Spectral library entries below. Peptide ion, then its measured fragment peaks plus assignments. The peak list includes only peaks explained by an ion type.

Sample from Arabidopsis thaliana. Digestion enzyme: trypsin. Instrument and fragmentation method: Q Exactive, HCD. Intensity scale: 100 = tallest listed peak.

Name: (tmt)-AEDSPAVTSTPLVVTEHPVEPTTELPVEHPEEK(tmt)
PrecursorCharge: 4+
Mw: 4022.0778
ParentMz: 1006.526
mass: [110.071, 169.133, 197.129, 211.144, 230.169, 267.108, 310.212, 326.170, 366.210, 376.276, 425.731, 434.739, 463.228, 505.318, 545.276, 597.322, 632.309, 653.864, 731.413, 800.400, 867.957, 868.466, 899.467, 932.489, 982.510, 997.527, 1000.513, 1030.539, 1069.537, 1080.568, 1087.540, 1090.067, 1096.589, 1145.100, 1170.580, 1188.592, 1193.633, 1214.129, 1263.669, 1306.714, 1359.193, 1398.741, 1415.734, 1418.750, 1497.821, 1578.319, 1578.811]
i: [24, 4, 5, 7, 5, 5, 6, 12, 7, 7, 5, 9, 5, 7, 19, 20, 12, 6, 100, 22, 16, 33, 24, 5, 11, 8, 9, 33, 6, 4, 6, 5, 4, 14, 11, 21, 33, 5, 5, 4, 12, 4, 15, 9, 5, 5, 11]
ann: ["H immonium", "int PV-CO", "int PV", "int PL", "tag ion", "int EH", "int PLV", "int PVE", "y4²⁺", "y1", "y5-H2O²⁺", "y5²⁺", "int EHPV", "y2", "b3", "y8²⁺", "b4", "y9²⁺", "y4", "b6", "y13²⁺", "y5", "b7", "y14²⁺", "b17²⁺", "y6", "b8", "y16²⁺", "b9-H2O", "b19²⁺", "b9", "y17-H2O²⁺", "y7", "b20²⁺", "b10-H2O", "b10", "y8", "y19²⁺", "y20²⁺", "y9", "b24²⁺", "b12", "b25²⁺", "y10-NH3", "b13", "b28²⁺", "b28²⁺+i"]
Estimated probability: 99%

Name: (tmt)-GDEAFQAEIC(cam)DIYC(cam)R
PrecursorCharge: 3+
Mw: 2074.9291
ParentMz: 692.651
mass: [120.081, 136.076, 175.119, 201.085, 230.170, 276.064, 276.132, 318.126, 335.148, 389.146, 402.217, 463.179, 481.189, 498.214, 531.260, 574.304, 602.297, 611.295, 721.373, 726.322, 749.366, 849.429, 877.427, 886.351, 948.462, 999.433, 1049.506, 1077.509, 1110.474, 1128.484, 1199.514]
i: [62, 28, 11, 6, 18, 7, 9, 13, 6, 9, 10, 15, 11, 14, 24, 8, 100, 25, 11, 23, 47, 3, 21, 46, 13, 22, 4, 18, 4, 13, 14]
ann: ["F immonium", "Y immonium", "y1", "int EA", "tag ion", "int C(cam)D", "int FQ", "y2-NH3", "y2", "int IC(cam)D", "b2", "int DEAF", "y3-NH3", "y3", "b3", "a4", "b4", "y4", "a5", "y5", "b5", "a6", "b6", "y6", "b7", "y7", "a8", "b8", "y8-H2O", "y8", "y9"]
Estimated probability: 99%